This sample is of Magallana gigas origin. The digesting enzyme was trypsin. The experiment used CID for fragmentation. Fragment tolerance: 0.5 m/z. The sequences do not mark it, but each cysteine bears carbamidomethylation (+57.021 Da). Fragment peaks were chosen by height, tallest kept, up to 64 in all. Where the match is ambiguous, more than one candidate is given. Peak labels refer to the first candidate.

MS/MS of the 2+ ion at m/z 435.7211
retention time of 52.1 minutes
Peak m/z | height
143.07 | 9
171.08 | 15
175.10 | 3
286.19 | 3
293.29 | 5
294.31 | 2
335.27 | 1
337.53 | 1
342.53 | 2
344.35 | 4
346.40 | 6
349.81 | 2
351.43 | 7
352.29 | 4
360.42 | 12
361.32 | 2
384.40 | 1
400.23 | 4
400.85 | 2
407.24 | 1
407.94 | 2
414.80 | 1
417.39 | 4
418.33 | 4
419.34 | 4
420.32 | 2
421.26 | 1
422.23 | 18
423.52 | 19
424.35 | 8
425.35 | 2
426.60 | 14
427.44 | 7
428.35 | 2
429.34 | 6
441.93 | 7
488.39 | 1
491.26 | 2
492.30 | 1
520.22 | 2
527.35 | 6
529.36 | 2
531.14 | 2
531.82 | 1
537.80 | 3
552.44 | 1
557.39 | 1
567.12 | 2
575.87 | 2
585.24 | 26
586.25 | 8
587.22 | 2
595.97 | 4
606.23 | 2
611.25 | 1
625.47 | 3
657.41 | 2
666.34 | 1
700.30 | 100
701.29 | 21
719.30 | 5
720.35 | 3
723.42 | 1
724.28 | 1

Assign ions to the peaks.
y4 (422.23), y5 +Y (585.24), y6 +D (700.30), y7(2+) +V (400.23), b2 +AV (171.08), b3 +D (286.19), a2 (143.07), precursor-H2O(2+) (426.60), y5 13C (586.25), y6 13C (701.29)

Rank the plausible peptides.
1. AVDYAGFK: 99%